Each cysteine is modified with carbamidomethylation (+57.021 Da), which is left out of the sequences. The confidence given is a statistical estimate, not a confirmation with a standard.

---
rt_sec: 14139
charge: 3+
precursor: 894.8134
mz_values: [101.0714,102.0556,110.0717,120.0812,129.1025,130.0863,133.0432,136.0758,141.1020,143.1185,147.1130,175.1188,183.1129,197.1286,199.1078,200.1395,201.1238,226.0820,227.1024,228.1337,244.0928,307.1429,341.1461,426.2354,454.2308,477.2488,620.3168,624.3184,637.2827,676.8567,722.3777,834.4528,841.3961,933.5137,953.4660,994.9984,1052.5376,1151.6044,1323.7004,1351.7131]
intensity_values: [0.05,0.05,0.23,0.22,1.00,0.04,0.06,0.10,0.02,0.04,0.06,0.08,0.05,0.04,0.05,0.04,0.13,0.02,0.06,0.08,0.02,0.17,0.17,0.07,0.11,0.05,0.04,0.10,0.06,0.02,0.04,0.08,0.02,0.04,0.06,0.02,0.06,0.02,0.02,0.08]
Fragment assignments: y1 +K 147.1130; y2 +C 307.1429; y4 +GL 477.2488; y5 +F 624.3184; y8 +LTD 953.4660; y9 +V 1052.5376; y10 +V 1151.6044; y1-H2O 129.1025; y1-NH3 130.0863; a2 201.1238; PEN internal 341.1461; PENI internal 454.2308; imm. E 102.0556; imm. H 110.0717; imm. F 120.0812; imm. C(cam) 133.0432
Peptide matches:
1. DLKPENILLDSVGHVVLTDFGLCK (0.90)
Modified residues: only the fixed ones; Elemental formula: C120H196N30O37S; Intensity explained: 69%; Protein: Serine/threonine-protein kinase Sgk3 (SGK3, Q96BR1); Organism: Homo sapiens; Residues the ladder does not order: D1-H14, L17-D19, G21-L22

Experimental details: The sample was obtained from Homo sapiens. Experimental condition: material: peripheral blood mononuclear cells; treatment: untreated control; extract: cytoplasmic proteins; method: LC-MS/MS, Q Exactive. Proteolytic enzyme: trypsin. Fragment ions were generated by HCD.